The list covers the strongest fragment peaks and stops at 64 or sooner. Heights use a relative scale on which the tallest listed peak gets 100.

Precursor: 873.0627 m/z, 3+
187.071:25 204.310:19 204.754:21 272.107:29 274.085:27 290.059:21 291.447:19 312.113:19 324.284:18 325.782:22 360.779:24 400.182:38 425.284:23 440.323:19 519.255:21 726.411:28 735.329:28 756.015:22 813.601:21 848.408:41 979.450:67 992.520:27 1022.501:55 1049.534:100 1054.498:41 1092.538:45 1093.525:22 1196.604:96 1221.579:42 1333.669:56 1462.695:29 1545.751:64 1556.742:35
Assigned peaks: 992.520 (y9) | 1049.534 (y10) | 1196.604 (y11) | 1333.669 (y12) | 1462.695 (y13) | 1054.498 (y19 2+) | 1545.751 (y14-CH4SO) | 1022.501 (y19-CH4SO 2+) | 400.182 (int. PSSQ)
Interpretation: FGM(ox)SAPSSQVM(ox)EHFGFTAENIAAR
Reliability: strong, 90%
Lower-ranked matches: none close
Error: -2.8 ppm | Bond coverage: 6 of 23 | Organism: Chlorobaculum tepidum | Precursor neutral mass: 2616.166 Da | Residues the ladder does not order: F1-A5, P6-M11, F16-R24

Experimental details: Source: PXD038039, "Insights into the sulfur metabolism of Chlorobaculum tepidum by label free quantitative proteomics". Taxonomy: Chlorobaculum tepidum TLS. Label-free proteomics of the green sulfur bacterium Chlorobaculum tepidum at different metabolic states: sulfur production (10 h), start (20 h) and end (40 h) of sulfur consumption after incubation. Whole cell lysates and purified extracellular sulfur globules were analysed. Recorded for this sample: material: whole cell lysate; time: 40 hours post incubation. Enzyme used for proteolysis: trypsin. Fragmentation: HCD.